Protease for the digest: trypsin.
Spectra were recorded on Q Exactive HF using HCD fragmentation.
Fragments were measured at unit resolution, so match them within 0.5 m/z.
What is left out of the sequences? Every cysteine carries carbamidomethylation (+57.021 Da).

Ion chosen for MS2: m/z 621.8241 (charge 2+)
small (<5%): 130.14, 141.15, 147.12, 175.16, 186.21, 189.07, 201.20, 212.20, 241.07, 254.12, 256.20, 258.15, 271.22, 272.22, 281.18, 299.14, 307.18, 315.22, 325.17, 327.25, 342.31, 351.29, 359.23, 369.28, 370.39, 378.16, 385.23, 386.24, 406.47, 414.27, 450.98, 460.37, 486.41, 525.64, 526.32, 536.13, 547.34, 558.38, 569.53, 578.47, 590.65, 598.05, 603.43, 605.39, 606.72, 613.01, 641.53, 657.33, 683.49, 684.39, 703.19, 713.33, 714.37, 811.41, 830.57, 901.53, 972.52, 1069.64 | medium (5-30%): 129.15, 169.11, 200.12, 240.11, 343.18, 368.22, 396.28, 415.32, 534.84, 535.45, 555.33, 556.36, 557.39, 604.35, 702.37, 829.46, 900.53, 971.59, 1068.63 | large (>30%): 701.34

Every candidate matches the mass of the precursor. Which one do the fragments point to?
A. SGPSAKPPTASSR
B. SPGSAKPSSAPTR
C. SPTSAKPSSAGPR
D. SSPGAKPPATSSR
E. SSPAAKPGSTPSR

Answer: E
b and y ions with a match: 4 for A, 4 for B, 7 for C, 7 for D and 20 for E.

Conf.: almost certain, 99%
Identified fragments:
147.12: a2
254.12: b3-H2O
272.22: b3
315.22: a4
325.17: b4-H2O
343.18: b4
351.29: y7(2+)
359.23: y3
386.24: a5
396.28: b5-H2O
414.27: b5
415.32: y8(2+)
486.41: y10(2+)
534.84: y11(2+) or b12(2+)
578.47: y12(2+)
604.35: y6
605.39: y6 M+1
613.01: parent-H2O(2+)
683.49: y7-H2O
684.39: y7-NH3
701.34: y7
702.37: y7 M+1
829.46: y8
830.57: y8 M+1
900.53: y9
901.53: y9 M+1
971.59: y10
972.52: y10 M+1